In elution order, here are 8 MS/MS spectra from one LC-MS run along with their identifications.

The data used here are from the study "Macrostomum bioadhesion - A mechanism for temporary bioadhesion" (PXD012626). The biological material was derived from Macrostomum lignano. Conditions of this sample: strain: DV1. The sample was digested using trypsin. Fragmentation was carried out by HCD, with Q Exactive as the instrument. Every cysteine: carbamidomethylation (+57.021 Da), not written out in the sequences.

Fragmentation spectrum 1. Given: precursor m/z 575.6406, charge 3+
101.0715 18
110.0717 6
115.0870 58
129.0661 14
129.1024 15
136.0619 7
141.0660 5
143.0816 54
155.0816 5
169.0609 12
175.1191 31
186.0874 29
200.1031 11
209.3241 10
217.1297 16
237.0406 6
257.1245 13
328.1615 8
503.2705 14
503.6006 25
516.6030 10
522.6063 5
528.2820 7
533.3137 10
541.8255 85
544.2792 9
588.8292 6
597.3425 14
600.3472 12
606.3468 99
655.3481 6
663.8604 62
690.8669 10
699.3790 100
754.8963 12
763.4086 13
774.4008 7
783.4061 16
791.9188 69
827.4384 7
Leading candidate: AAGQADEPTKRPNTIR
Posterior probability: 99%
Monoisotopic mass: 1723.8965 Da
Cleavages seen: 9 of 15
Fragment annotation:
101.0715 18 imm. Q
110.0717 6 ?
115.0870 58 a2
129.0661 14 AG internal
129.1024 15 ?
136.0619 7 ?
141.0660 5 ?
143.0816 54 b2
155.0816 5 ?
169.0609 12 ?
175.1191 31 y1
186.0874 29 GQ internal
200.1031 11 b3
209.3241 10 ?
217.1297 16 ?
237.0406 6 ?
257.1245 13 AGQ internal
328.1615 8 b4
503.2705 14 ?
503.6006 25 ?
516.6030 10 ?
522.6063 5 ?
528.2820 7 y14+++
533.3137 10 y9-NH3++
541.8255 85 y9++
544.2792 9 ?
588.8292 6 ?
597.3425 14 y10-H2O++
600.3472 12 y5
606.3468 99 y10++
655.3481 6 y11-NH3++
663.8604 62 y11++
690.8669 10 y12-NH3++
699.3790 100 y12++
754.8963 12 y13-NH3++
763.4086 13 y13++
774.4008 7 ?
783.4061 16 y14-NH3++
791.9188 69 y14++
827.4384 7 y15++

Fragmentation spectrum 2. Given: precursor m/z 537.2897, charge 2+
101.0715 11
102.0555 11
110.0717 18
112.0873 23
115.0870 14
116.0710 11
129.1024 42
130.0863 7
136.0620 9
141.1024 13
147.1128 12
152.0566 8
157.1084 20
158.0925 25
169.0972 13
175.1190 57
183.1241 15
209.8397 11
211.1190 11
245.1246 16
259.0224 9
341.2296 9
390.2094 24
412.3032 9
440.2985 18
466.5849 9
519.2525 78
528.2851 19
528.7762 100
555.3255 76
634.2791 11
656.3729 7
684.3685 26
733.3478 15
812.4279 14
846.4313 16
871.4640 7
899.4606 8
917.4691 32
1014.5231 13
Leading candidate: RALVDEQSR
Posterior probability: 99%
Monoisotopic mass: 1072.5625 Da
Cleavages seen: 8 of 8
Fragment annotation:
101.0715 11 imm. Q
102.0555 11 imm. E
110.0717 18 ?
112.0873 23 imm. R-NH3
115.0870 14 ?
116.0710 11 ?
129.1024 42 ?
130.0863 7 ?
136.0620 9 ?
141.1024 13 ?
147.1128 12 ?
152.0566 8 ?
157.1084 20 y1-H2O
158.0925 25 y1-NH3
169.0972 13 ?
175.1190 57 y1
183.1241 15 ?
209.8397 11 ?
211.1190 11 b2-NH3
245.1246 16 y2-NH3
259.0224 9 ?
341.2296 9 b3
390.2094 24 y3
412.3032 9 a4
440.2985 18 b4
466.5849 9 ?
519.2525 78 y4
528.2851 19 precursor-H2O++
528.7762 100 precursor-NH3++
555.3255 76 b5
634.2791 11 y5
656.3729 7 a6
684.3685 26 b6
733.3478 15 y6
812.4279 14 b7
846.4313 16 y7
871.4640 7 a8
899.4606 8 b8
917.4691 32 y8
1014.5231 13 ?

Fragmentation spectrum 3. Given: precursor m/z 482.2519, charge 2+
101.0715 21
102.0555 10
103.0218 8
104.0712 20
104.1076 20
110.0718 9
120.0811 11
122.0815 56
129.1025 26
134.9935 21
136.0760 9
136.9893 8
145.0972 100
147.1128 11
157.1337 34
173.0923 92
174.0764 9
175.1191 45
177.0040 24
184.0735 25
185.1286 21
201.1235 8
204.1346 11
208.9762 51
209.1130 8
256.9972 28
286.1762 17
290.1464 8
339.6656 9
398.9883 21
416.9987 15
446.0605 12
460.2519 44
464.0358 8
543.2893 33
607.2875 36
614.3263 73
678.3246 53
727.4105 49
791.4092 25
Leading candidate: TALAM[Oxidation]GIDR
Posterior probability: 99%
Monoisotopic mass: 962.4855 Da
Cleavages seen: 6 of 8
Fragment annotation:
101.0715 21 ?
102.0555 10 ?
103.0218 8 ?
104.0712 20 ?
104.1076 20 ?
110.0718 9 ?
120.0811 11 ?
122.0815 56 ?
129.1025 26 ?
134.9935 21 ?
136.0760 9 ?
136.9893 8 ?
145.0972 100 a2
147.1128 11 ?
157.1337 34 ?
173.0923 92 b2
174.0764 9 ?
175.1191 45 y1
177.0040 24 ?
184.0735 25 ?
185.1286 21 ?
201.1235 8 ?
204.1346 11 ?
208.9762 51 ?
209.1130 8 ?
256.9972 28 ?
286.1762 17 b3
290.1464 8 y2
339.6656 9 y6++
398.9883 21 ?
416.9987 15 ?
446.0605 12 ?
460.2519 44 y4
464.0358 8 ?
543.2893 33 y5-CH4SO
607.2875 36 y5
614.3263 73 y6-CH4SO
678.3246 53 y6
727.4105 49 y7-CH4SO
791.4092 25 y7

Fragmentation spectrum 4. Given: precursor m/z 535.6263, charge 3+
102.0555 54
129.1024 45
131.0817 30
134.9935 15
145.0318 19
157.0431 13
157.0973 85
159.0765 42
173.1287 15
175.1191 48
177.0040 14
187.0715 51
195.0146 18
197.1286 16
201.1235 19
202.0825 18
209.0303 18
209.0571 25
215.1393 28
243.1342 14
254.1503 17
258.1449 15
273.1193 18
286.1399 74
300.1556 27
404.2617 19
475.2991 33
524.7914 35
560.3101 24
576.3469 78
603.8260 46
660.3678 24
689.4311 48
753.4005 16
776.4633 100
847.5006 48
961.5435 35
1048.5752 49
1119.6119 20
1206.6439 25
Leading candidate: VGELSASNASLTATKR
Posterior probability: 99%
Monoisotopic mass: 1603.8529 Da
Cleavages seen: 14 of 15
Fragment annotation:
102.0555 54 imm. E
129.1024 45 a2
131.0817 30 SA-CO internal
134.9935 15 ?
145.0318 19 ?
157.0431 13 ?
157.0973 85 b2
159.0765 42 SA internal
173.1287 15 LS-CO internal
175.1191 48 y1
177.0040 14 ?
187.0715 51 GE internal
195.0146 18 ?
197.1286 16 LT-H2O internal
201.1235 19 LS internal
202.0825 18 SN internal
209.0303 18 ?
209.0571 25 ?
215.1393 28 LT internal
243.1342 14 EL internal
254.1503 17 ?
258.1449 15 a3
273.1193 18 ASN internal
286.1399 74 b3
300.1556 27 GEL internal
404.2617 19 y3
475.2991 33 y4
524.7914 35 y10++
560.3101 24 y11++
576.3469 78 y5
603.8260 46 y12++
660.3678 24 y13++
689.4311 48 y6
753.4005 16 y15++
776.4633 100 y7
847.5006 48 y8
961.5435 35 y9
1048.5752 49 y10
1119.6119 20 y11
1206.6439 25 y12

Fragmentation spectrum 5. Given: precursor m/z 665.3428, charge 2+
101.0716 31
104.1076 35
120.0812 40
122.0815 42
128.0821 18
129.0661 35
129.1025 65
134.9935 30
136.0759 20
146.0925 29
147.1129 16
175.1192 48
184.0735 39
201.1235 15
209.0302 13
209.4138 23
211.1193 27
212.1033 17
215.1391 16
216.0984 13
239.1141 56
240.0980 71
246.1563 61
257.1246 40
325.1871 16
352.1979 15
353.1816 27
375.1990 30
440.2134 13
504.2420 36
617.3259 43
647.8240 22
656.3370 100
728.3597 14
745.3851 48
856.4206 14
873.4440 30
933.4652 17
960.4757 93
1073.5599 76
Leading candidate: QQLSQQLEEAR
Posterior probability: 99%
Monoisotopic mass: 1328.6684 Da
Cleavages seen: 9 of 10
Fragment annotation:
101.0716 31 a1
104.1076 35 ?
120.0812 40 ?
122.0815 42 ?
128.0821 18 ?
129.0661 35 ?
129.1025 65 ?
134.9935 30 ?
136.0759 20 ?
146.0925 29 ?
147.1129 16 ?
175.1192 48 y1
184.0735 39 ?
201.1235 15 LS internal
209.0302 13 ?
209.4138 23 ?
211.1193 27 ?
212.1033 17 ?
215.1391 16 ?
216.0984 13 SQ internal
239.1141 56 b2-H2O
240.0980 71 b2-NH3
246.1563 61 y2
257.1246 40 b2
325.1871 16 ?
352.1979 15 b3-H2O
353.1816 27 b3-NH3
375.1990 30 y3
440.2134 13 b4-NH3
504.2420 36 y4
617.3259 43 y5
647.8240 22 ?
656.3370 100 precursor-H2O++
728.3597 14 y6-NH3
745.3851 48 y6
856.4206 14 y7-NH3
873.4440 30 y7
933.4652 17 ?
960.4757 93 y8
1073.5599 76 y9

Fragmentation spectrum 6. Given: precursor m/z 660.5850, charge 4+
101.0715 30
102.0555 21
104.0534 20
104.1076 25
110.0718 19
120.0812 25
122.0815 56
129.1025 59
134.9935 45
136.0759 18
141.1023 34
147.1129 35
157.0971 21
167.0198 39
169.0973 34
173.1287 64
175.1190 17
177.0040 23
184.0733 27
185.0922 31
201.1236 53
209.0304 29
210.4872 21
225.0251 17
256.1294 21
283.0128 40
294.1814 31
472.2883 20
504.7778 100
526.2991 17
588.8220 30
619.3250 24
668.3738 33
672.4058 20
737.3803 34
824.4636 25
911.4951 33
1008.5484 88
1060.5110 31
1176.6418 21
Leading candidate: LSMSRPASTEQTSSPAPSGVAAHLEK
Posterior probability: 90%
Monoisotopic mass: 2638.3021 Da
Cleavages seen: 9 of 25
Fragment annotation:
101.0715 30 imm. Q
102.0555 21 imm. E
104.0534 20 imm. M
104.1076 25 ?
110.0718 19 imm. H
120.0812 25 ?
122.0815 56 ?
129.1025 59 y1-H2O
134.9935 45 ?
136.0759 18 ?
141.1023 34 PA-CO internal
147.1129 35 y1
157.0971 21 GV internal
167.0198 39 ?
169.0973 34 PA internal
173.1287 64 a2
175.1190 17 ?
177.0040 23 ?
184.0733 27 ?
185.0922 31 SP internal
201.1236 53 b2
209.0304 29 ?
210.4872 21 ?
225.0251 17 ?
256.1294 21 PAS internal
283.0128 40 ?
294.1814 31 ?
472.2883 20 ?
504.7778 100 y10++
526.2991 17 y4
588.8220 30 y12++
619.3250 24 ?
668.3738 33 y6
672.4058 20 ?
737.3803 34 ?
824.4636 25 y8
911.4951 33 y9
1008.5484 88 y10
1060.5110 31 b10
1176.6418 21 y12

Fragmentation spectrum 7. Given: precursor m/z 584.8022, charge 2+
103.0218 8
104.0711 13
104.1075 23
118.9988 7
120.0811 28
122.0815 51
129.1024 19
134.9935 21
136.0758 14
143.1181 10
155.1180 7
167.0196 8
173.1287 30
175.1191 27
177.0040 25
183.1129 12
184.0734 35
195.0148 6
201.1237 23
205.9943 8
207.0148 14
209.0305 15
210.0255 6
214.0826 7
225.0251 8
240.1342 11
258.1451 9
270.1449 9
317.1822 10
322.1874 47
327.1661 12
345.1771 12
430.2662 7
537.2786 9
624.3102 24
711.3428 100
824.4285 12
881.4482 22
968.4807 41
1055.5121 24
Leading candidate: LSSGISSTFNR
Posterior probability: 99%
Monoisotopic mass: 1167.5884 Da
Cleavages seen: 8 of 10
Fragment annotation:
103.0218 8 ?
104.0711 13 ?
104.1075 23 ?
118.9988 7 ?
120.0811 28 imm. F
122.0815 51 ?
129.1024 19 ?
134.9935 21 ?
136.0758 14 ?
143.1181 10 ?
155.1180 7 ?
167.0196 8 ?
173.1287 30 a2
175.1191 27 y1
177.0040 25 ?
183.1129 12 b2-H2O
184.0734 35 ?
195.0148 6 ?
201.1237 23 b2
205.9943 8 ?
207.0148 14 ?
209.0305 15 ?
210.0255 6 ?
214.0826 7 ?
225.0251 8 ?
240.1342 11 SGI-H2O internal
258.1451 9 SGI internal
270.1449 9 b3-H2O
317.1822 10 a4
322.1874 47 ?
327.1661 12 b4-H2O
345.1771 12 b4
430.2662 7 ?
537.2786 9 y4
624.3102 24 y5
711.3428 100 y6
824.4285 12 y7
881.4482 22 y8
968.4807 41 y9
1055.5121 24 y10

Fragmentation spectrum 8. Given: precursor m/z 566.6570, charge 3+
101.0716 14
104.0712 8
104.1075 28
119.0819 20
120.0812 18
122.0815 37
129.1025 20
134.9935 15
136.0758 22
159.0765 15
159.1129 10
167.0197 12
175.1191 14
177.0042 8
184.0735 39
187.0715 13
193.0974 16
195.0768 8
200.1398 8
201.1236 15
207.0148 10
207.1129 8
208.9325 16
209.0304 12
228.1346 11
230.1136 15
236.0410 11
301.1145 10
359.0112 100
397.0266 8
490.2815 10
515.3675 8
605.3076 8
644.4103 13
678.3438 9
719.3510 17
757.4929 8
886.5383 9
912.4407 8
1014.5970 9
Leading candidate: TQQINVQELEIVRK
Posterior probability: 90%
Monoisotopic mass: 1696.9472 Da
Cleavages seen: 6 of 13
Fragment annotation:
101.0716 14 imm. Q
104.0712 8 ?
104.1075 28 ?
119.0819 20 ?
120.0812 18 ?
122.0815 37 ?
129.1025 20 y1-H2O
134.9935 15 ?
136.0758 22 ?
159.0765 15 ?
159.1129 10 ?
167.0197 12 ?
175.1191 14 ?
177.0042 8 ?
184.0735 39 ?
187.0715 13 ?
193.0974 16 ?
195.0768 8 ?
200.1398 8 ?
201.1236 15 ?
207.0148 10 ?
207.1129 8 ?
208.9325 16 ?
209.0304 12 ?
228.1346 11 ?
230.1136 15 b2
236.0410 11 ?
301.1145 10 ?
359.0112 100 ?
397.0266 8 ?
490.2815 10 ?
515.3675 8 y4
605.3076 8 ?
644.4103 13 y5
678.3438 9 ?
719.3510 17 ?
757.4929 8 y6
886.5383 9 y7
912.4407 8 ?
1014.5970 9 y8